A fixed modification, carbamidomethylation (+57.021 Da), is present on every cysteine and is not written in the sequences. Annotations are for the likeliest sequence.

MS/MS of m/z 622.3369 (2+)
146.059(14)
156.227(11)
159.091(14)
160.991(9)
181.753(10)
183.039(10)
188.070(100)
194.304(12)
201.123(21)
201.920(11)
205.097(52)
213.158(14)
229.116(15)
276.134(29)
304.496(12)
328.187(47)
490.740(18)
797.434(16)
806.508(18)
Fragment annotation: y1 = 205.097 | y2 = 276.134 | b2 = 229.116 | b3 = 328.187 | a2 = 201.123 | internal-VL = 213.158 | W immonium = 159.091
Ranked matches:
1) LDVLVANSGVAW [fairly high]
Mods: none; Error: -1.3 ppm; Cleavages seen: 4 of 11; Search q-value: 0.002; Neutral mass: 1242.659 Da; Stretches of unproven order: L1-D2, L4-V10

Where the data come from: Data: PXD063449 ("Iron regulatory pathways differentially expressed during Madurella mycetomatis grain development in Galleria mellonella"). The analysed material came from Madurella mycetomatis. Digestion protease: trypsin. MS instrument: Q Exactive | fragmentation: HCD.